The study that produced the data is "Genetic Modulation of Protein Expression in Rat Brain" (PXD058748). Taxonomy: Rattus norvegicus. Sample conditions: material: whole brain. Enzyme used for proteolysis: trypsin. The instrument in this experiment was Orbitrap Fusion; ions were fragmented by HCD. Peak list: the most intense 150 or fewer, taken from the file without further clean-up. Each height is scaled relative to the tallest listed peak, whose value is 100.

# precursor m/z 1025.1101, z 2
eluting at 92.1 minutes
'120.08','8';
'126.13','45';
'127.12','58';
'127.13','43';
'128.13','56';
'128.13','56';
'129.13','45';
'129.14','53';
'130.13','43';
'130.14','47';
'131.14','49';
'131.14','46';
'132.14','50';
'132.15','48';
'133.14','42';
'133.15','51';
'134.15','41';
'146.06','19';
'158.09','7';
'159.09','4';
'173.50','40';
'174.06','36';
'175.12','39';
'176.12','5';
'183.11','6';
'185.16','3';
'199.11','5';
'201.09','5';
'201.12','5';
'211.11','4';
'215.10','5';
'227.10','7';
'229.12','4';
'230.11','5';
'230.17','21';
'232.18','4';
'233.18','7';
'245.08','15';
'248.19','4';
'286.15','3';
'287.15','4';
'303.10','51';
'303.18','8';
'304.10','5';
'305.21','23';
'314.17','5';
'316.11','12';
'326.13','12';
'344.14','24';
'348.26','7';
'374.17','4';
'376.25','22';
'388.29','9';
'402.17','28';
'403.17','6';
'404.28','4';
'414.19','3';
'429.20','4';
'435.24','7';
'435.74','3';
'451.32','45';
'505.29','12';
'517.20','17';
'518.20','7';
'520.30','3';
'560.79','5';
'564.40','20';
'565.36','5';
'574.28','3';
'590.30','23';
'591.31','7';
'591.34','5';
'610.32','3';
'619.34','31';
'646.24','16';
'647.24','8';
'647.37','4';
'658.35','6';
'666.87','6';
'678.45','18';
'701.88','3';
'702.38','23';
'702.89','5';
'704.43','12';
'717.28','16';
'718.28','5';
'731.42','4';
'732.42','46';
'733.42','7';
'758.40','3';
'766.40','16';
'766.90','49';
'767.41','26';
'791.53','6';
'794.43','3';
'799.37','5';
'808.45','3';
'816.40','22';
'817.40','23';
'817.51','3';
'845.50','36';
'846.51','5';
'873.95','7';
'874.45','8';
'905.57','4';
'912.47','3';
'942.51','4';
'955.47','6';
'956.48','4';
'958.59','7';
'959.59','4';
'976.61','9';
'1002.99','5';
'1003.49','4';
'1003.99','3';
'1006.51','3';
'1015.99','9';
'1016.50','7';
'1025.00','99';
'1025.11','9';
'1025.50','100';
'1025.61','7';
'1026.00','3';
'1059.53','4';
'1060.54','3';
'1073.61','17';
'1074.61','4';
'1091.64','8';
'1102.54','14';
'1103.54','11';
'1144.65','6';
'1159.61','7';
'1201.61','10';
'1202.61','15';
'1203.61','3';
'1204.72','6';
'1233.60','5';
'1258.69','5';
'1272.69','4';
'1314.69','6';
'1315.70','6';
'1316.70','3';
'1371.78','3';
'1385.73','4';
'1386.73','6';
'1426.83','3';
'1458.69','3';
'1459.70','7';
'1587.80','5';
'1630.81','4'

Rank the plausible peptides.
[+304.2071]-AENLLLDANLNIK[+304.2071]
Estimated probability: 0.99
Other contenders: -

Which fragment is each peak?
| m/z | ion |
|---|---|
| 126.13 | reporter ion |
| 127.12 | reporter ion |
| 127.13 | reporter ion |
| 128.13 | reporter ion |
| 128.13 | reporter ion |
| 129.13 | reporter ion |
| 129.14 | reporter ion |
| 130.13 | reporter ion |
| 130.14 | reporter ion |
| 131.14 | reporter ion |
| 131.14 | reporter ion |
| 132.14 | reporter ion |
| 132.15 | reporter ion |
| 133.14 | reporter ion |
| 133.15 | reporter ion |
| 134.15 | reporter ion |
| 305.21 | whole tag |
| 348.26 | a1 |
| 376.25 | b1 |
| 451.32 | y1 |
| 505.29 | b2 |
| 564.40 | y2 |
| 591.34 | a3 |
| 619.34 | b3 |
| 678.45 | y3 |
| 704.43 | a4 |
| 732.42 | b4 |
| 733.42 | b4 isotope |
| 791.53 | y4 |
| 817.51 | a5 |
| 845.50 | b5 |
| 846.51 | b5 isotope |
| 905.57 | y5 |
| 958.59 | b6 |
| 959.59 | b6 isotope |
| 976.61 | y6 |
| 1025.11 | precursor++ |
| 1025.61 | precursor++ isotope |
| 1073.61 | b7 |
| 1074.61 | b7 isotope |
| 1091.64 | y7 |
| 1144.65 | b8 |
| 1204.72 | y8 |
| 1258.69 | b9 |
| 1371.78 | b10 |

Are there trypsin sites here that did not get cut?
Missed cleavages: none.